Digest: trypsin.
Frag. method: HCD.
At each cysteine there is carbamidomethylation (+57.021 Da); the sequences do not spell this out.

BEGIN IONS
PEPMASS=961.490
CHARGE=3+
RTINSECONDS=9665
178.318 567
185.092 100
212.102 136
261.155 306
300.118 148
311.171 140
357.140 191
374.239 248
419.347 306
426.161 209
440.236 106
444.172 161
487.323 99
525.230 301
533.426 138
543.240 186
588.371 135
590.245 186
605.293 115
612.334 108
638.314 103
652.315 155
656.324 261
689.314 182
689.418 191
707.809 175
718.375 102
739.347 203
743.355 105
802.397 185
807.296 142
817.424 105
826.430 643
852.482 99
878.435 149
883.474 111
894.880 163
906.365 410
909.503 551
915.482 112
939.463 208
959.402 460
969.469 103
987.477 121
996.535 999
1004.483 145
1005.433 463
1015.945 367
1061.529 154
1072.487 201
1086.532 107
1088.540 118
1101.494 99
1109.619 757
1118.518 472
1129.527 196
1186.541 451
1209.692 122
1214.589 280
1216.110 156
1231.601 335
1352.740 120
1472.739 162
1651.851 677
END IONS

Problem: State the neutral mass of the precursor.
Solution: The neutral mass is 2881.448 Da, from (m/z − 1.00728) × 3.

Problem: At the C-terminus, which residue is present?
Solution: K = lysine.

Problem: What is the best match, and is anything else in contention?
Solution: MANPDDYVVLIPSDGSVISGYTTIINK (prob. 0.99)

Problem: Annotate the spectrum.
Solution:
y9: 996.535
y10: 1109.619
y16: 1651.851
y16++: 826.430
y8: 909.503
b10: 1118.518
b9: 1005.433
b8: 906.365
b11: 1231.601
y2: 261.155
y3: 374.239
int(PSDG): 357.140
y6: 689.418
int(PDDYV): 590.245
int(PSDGSV): 543.240
int(PDDYVV): 689.314
int(PSDGS): 444.172
int(PSD): 300.118
b7: 807.296
int(NP): 212.102
y5: 588.371
y13: 1352.740
y16-H2O++: 817.424
int(PS): 185.092
y4: 487.323
y7: 852.482
b10-NH3: 1101.494

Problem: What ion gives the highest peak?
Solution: The annotation at m/z 996.535 is y9, which stands for the last 9 residues (SGYTTIINK), charge 1+.